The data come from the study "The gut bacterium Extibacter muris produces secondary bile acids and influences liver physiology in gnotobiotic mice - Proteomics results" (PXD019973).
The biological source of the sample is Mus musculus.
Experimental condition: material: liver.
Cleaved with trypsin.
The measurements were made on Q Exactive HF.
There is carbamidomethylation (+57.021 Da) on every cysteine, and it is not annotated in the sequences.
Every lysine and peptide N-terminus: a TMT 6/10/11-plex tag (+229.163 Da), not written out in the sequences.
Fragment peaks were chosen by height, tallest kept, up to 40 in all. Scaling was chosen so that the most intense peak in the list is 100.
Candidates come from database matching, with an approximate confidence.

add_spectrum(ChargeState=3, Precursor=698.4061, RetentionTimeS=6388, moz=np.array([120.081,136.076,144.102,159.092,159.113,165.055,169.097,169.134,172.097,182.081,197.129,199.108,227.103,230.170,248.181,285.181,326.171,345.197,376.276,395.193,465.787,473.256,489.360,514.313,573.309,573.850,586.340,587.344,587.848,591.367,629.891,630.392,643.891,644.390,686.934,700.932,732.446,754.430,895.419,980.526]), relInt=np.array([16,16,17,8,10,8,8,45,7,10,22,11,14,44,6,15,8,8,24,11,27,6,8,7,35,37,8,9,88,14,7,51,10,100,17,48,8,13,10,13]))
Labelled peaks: 182.081: y1, 345.197: b1, 573.309: b3, 465.787: b4(2+), 514.313: b5(2+), 587.848: b6(2+), 644.390: b7(2+), 700.932: b8(2+), 169.134: internal PV-CO, 197.129: internal PV, 326.171: internal PVE, 120.081: immonium F, 136.076: immonium Y, 230.170: whole tag
What it could be: {"DLDKPFLLPVESVY": "99%"}
Elemental formula: C94[13C]8H159N17[15N]2O27
Matched intensity: 57%
Species: Mus musculus